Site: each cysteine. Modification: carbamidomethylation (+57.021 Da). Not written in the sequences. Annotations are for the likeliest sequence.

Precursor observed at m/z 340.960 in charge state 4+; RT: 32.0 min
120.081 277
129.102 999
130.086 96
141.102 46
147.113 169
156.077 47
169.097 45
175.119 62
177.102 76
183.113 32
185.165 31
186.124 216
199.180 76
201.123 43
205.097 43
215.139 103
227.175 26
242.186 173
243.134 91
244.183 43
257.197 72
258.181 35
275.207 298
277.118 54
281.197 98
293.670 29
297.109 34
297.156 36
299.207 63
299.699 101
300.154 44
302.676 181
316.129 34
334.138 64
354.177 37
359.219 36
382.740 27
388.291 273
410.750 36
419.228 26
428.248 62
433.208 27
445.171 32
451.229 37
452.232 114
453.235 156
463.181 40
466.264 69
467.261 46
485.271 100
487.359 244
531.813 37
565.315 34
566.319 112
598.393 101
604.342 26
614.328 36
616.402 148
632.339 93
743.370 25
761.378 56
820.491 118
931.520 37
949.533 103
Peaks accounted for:
m/z 147.113: y1 +K
m/z 275.207: y2 +K
m/z 388.291: y3 +L
m/z 487.359: y4 +V
m/z 244.183: y4(2+)
m/z 616.402: y5 +E
m/z 820.491: y7 +GF
m/z 410.750: y7(2+)
m/z 949.533: y8 +E
m/z 531.813: y9(2+) +I
m/z 299.207: b3 +IGK
m/z 129.102: y1-18
m/z 130.086: y1-17
m/z 257.197: y2-18
m/z 258.181: y2-17
m/z 598.393: y5-18
m/z 299.699: y5-18(2+)
m/z 931.520: y8-18
m/z 466.264: y8-18(2+)
m/z 281.197: b3-18
m/z 141.102: b3-18(2+)
m/z 300.154: int IEG
m/z 316.129: int EGF-18
m/z 334.138: int EGF
m/z 428.248: int GKIE
m/z 433.208: int GFEV
m/z 463.181: int EGFE
m/z 120.081: Imm-F
Candidate: IGKIEGFEVLKK (0.99)
Explained intensity: 61%
Cleavages seen: 8 of 11
From protein: Protein phosphatase 1 regulatory subunit 7 (PPP1R7, Q15435)
Precursor neutral mass: 1359.811 Da
Order not fixed by the main ion series: I1-K3, G6-F7

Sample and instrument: Taxon: Homo sapiens. Experimental condition: clinical group: histologically normal; time: fetal; material: testis; extract: basic reversed-phase peptide fractionation; method: basic reversed-phase fractionation, LTQ Orbitrap Elite; fraction: 25. The proteins were cleaved with trypsin. Ions fragmented via HCD.